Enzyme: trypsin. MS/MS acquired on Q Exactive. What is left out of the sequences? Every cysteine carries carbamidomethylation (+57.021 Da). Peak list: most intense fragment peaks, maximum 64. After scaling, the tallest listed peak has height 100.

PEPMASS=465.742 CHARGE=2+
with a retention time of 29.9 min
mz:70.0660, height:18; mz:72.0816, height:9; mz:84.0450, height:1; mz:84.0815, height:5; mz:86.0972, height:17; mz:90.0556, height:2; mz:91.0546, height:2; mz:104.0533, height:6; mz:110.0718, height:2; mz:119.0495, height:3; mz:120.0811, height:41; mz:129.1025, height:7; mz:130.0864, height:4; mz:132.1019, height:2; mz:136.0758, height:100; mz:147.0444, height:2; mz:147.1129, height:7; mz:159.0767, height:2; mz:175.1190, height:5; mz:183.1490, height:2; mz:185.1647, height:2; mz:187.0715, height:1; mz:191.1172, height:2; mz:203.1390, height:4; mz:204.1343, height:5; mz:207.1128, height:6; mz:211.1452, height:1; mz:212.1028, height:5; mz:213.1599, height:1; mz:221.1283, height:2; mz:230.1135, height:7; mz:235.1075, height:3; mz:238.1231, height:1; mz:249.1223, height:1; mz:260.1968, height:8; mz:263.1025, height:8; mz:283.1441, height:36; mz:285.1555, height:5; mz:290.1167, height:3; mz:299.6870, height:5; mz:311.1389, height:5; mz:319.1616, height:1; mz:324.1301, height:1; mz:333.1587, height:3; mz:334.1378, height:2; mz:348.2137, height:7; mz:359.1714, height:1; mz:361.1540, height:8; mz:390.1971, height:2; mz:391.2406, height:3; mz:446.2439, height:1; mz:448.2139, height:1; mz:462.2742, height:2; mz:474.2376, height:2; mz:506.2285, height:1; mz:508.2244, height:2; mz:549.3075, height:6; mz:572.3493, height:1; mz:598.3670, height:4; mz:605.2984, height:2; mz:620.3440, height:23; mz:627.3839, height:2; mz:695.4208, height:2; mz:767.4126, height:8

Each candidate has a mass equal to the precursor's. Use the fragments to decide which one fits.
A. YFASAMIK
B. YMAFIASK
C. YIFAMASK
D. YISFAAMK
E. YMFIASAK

A

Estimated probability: 99%
Peak assignments: 136.0758 (imm(Y)) | 120.0811 (imm(F)) | 283.1441 (a2) | 620.3440 (y6) | 86.0972 (imm(L/I)) | 361.1540 (internal ASAM) | 767.4126 (y7) | 260.1968 (y2) | 147.1129 (y1) | 129.1025 (y1-H2O) | 230.1135 (internal ASA) | 549.3075 (y5) | 104.0533 (imm(M)) | 311.1389 (b2) | 212.1028 (internal ASA-H2O) | 84.0815 (imm(K-NH3)) | 130.0864 (y1-NH3) | 391.2406 (y3) | 290.1167 (internal SAM) | 462.2742 (y4) | 159.0767 (internal AS)